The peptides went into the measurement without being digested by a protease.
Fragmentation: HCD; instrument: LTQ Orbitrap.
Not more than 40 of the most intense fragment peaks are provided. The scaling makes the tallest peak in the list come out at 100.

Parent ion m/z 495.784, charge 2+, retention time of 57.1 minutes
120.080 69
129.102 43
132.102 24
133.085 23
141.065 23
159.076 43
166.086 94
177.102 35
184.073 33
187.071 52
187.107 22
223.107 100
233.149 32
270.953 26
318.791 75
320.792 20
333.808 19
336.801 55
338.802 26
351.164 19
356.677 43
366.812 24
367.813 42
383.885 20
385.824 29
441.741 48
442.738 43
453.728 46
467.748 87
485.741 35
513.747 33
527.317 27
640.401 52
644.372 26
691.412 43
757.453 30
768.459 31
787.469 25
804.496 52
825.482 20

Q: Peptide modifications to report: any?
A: Negative.

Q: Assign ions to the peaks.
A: 166.086 (y1+), 223.107 (y2+), 351.164 (y3+), 691.412 (y6+), 804.496 (y7+), 187.071 (b2+), 527.317 (b5+), 640.401 (b6+), 768.459 (b7+), 825.482 (b8+), 787.469 (y7-NH3+), 159.076 (a2+), 120.080 (Imm-F)

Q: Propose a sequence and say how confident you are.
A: GEIKVLQGF
Reliability: confident
Next best: nothing close